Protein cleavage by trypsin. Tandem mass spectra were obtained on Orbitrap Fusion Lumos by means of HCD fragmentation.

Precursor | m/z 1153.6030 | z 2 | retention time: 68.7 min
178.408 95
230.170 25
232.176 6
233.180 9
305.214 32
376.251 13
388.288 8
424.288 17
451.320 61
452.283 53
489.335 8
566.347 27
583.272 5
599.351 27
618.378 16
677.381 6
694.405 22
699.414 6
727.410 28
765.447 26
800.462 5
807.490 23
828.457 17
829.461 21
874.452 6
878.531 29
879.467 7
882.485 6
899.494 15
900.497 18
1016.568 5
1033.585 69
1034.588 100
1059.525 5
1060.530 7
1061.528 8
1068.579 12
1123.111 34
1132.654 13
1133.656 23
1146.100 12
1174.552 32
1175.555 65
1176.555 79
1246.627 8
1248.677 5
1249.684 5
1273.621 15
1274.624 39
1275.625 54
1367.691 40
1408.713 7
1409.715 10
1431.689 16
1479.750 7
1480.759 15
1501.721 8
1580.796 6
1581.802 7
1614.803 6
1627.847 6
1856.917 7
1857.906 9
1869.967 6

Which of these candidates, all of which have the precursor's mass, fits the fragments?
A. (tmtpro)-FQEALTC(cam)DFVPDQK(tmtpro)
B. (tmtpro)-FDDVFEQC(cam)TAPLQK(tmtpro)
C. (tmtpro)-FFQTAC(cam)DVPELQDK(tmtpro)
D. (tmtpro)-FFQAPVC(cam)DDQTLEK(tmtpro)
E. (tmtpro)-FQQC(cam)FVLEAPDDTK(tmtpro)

C, that is, (tmtpro)-FFQTAC(cam)DVPELQDK(tmtpro). Matched fragment ions of the b and y series: 3 for A, 3 for B, 14 for C, 4 for D and 3 for E.

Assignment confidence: 99%
Matched peaks: y1 at 451.320; y2 at 566.347; y3 at 694.405; y4 at 807.490; y6 at 1033.585; y7 at 1132.654; b1 at 452.283; b2 at 599.351; b3 at 727.410; b4 at 828.457; b5 at 899.494; b6 at 1059.525; b7 at 1174.552; b8 at 1273.621; y3-NH3 at 677.381; a1 at 424.288; a3 at 699.414; a4 at 800.462; internal-PELQD at 583.272; cleaved tag at 305.214; b6 isotope at 1060.530; b6 2nd isotope at 1061.528